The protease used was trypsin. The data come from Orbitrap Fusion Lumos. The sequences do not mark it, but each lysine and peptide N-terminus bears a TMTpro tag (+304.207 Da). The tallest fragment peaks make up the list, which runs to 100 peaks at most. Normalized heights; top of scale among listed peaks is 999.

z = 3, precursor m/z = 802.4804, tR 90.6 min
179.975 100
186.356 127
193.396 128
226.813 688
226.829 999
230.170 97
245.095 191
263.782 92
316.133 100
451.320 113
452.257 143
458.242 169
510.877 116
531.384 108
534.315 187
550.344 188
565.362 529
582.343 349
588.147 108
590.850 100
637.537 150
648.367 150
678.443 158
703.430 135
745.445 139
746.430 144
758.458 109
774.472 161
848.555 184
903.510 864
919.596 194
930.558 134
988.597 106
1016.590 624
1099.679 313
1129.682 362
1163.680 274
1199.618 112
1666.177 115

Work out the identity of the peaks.
903.510 b6, 1016.590 b7, 565.362 y2, 1129.682 b8, 582.343 y8^2, 1099.679 y8-CH4SO, 1163.680 y8, 919.596 y6, 245.095 internal-PM[+15.9949], 550.344 y8-CH4SO^2, 848.555 y5, 774.472 b5, 678.443 y3, 703.430 b4, 451.320 y1, 531.384 b2, 988.597 a7, 316.133 internal-PM[+15.9949]A

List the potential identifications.
1. IIDGAELLIPM[+15.9949]AGLINK	99%

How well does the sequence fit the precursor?
Calculation gives m/z 802.4826, hence an error of -2.8 ppm.

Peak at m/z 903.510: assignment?
The ion at m/z 903.510 is b6, corresponding to the first 6 residues (IIDGAE), charge 1+.

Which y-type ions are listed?
y1, y2, y3, y5, y6 and y8.

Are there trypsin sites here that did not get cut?
No missed sites.